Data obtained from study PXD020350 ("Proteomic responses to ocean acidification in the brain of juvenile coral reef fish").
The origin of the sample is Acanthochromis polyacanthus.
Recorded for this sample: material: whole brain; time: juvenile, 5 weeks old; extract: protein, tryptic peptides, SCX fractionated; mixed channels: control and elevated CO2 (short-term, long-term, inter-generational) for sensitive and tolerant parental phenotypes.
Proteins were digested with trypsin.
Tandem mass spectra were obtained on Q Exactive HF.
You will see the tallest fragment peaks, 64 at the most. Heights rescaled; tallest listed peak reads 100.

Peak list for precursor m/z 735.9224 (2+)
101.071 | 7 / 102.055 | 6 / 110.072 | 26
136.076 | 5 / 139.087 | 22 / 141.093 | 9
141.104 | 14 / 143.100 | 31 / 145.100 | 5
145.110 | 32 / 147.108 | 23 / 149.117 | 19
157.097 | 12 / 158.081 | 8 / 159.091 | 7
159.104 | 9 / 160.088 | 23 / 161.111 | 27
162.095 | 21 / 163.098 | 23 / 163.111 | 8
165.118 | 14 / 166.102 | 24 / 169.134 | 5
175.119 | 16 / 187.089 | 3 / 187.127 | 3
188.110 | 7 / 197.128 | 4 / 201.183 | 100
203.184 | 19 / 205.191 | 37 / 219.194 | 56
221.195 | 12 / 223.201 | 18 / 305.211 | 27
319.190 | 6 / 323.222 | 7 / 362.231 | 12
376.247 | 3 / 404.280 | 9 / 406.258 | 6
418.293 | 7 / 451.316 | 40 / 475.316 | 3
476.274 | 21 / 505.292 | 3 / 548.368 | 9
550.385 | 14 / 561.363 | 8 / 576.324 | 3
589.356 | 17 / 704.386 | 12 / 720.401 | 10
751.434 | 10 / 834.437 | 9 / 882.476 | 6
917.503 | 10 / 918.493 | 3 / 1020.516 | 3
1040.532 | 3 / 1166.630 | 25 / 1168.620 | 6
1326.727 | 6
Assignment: [+304.2054]-GNLMGGWK[+304.2054] 90%
Mods: an iTRAQ 8-plex tag on the N-terminus and an iTRAQ 8-plex tag on K8; Error: +1.9 ppm; Cleavages seen: 6 of 7; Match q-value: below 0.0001
Matched peaks:
m/z 451.316: y1+
m/z 751.434: y4+
m/z 882.476: y5+
m/z 362.231: b1+
m/z 476.274: b2+
m/z 589.356: b3+
m/z 720.401: b4+
m/z 834.437: b6+
m/z 1020.516: b7+
m/z 561.363: a3+
m/z 159.091: imm. W
m/z 305.211: cleaved tag